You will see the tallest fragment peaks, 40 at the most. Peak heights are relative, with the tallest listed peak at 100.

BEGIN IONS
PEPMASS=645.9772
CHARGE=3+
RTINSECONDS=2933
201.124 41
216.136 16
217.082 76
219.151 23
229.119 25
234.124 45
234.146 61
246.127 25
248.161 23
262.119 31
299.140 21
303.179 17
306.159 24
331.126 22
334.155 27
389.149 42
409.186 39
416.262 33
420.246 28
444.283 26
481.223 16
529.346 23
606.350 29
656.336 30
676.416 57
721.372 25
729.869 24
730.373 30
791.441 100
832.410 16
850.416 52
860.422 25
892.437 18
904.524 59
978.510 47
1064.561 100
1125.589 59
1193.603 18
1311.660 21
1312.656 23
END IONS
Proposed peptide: SENFFWFKEDSVSVSK (prob. 0.99)
Theoretical neutral mass: 1934.9050 Da; Matched intensity: 45%; Bonds covered: 11 of 15; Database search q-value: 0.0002; Protein: Arylphorin-like (LOC113516215, A0ABM3N0F0); Protein positions: 571-586; Organism: Galleria mellonella; Precursor neutral mass: 1934.910 Da
Fragment ions:
217.082	b2
234.146	y2
1125.589	y10
850.416	y8
978.510	y9
409.186	NFF internal
730.373	y12^2 iso1
656.336	y11^2
606.350	y6
420.246	y4
721.372	y7
860.422	y14^2
729.869	y12^2
1312.656	y11 iso1
331.126	b3
1311.660	y11
481.223	FFW internal
832.410	y8-18
216.136	y2-18
Probable second peptide in the scan: VEC[Carbamidomethyl]LDFILQR, 2+, precursor 646.84. Ions: b2 229.119, y2 303.179, b3 389.149, y3 416.262, y4 529.346, y5 676.416, y6 791.441, y7 904.524, y8 1064.561, y9 1193.603

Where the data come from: Source species: Galleria mellonella. Saliva diluted in Tris-Cl/NaCl/DTT/glycerol buffer; tryptic peptides separated on Easy-nLC 1000 with PepMap C18 (15 cm), 60 min gradient; Q Exactive HF, data-dependent top-15 HCD, positive mode; Sequest/Proteome Discoverer search. Experimental condition: material: saliva; time: larva; medium: beeswax. Protease used: trypsin. Measurements were performed with Q Exactive HF as the instrument.